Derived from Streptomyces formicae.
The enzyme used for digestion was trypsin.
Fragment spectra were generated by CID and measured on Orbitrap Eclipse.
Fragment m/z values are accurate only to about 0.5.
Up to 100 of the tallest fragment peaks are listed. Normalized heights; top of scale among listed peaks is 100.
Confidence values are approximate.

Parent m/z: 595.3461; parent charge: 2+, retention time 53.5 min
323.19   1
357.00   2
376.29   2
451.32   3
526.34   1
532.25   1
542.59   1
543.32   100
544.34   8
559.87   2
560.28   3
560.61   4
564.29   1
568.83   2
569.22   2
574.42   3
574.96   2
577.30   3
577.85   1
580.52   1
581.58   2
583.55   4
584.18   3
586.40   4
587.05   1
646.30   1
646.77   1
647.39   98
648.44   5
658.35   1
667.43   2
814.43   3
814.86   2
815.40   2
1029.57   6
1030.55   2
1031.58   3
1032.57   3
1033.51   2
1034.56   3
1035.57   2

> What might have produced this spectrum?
{"[TMTpro]-AGVDPASLR": "95%"}

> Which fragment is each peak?
376.29 b1; 543.32 y5; 544.34 y5 isotope; 586.40 precursor-18^2; 647.39 b4; 648.44 b4 isotope; 814.43 y8

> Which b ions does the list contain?
b1 and b4.

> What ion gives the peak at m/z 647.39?
m/z 647.39 is assigned as b4, that is, the first 4 residues (AGVD), charge 1+.

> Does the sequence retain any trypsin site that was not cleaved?
None.